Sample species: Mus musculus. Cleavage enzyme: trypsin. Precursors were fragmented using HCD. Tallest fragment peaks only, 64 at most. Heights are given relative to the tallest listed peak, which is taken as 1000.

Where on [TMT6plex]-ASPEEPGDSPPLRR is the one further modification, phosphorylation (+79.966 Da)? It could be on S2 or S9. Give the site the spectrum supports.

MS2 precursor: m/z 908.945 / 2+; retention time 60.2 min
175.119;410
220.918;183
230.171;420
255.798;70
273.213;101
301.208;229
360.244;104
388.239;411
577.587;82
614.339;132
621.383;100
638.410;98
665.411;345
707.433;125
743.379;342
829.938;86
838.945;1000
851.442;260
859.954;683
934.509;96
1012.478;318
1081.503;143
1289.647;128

The site turns out to be S9: [TMT6plex]-ASPEEPGDS[Phospho]PPLRR. It is S9, and not S2, that fits b2+ at 388.239, b5+ at 743.379 and b8+ at 1012.478.

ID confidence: secure
Explained peaks: {"y1+": 175.12, "intact tag": 230.17, "a1+": 273.21, "b1+": 301.21, "a2+": 360.24, "b2+": 388.24, "b4+": 614.34, "y5-NH3+": 621.38, "y5+": 638.41, "y6-H3PO4+": 707.43, "b5+": 743.38, "parent-H3PO4++": 859.95, "b8+": 1012.48, "b9-H3PO4+": 1081.50}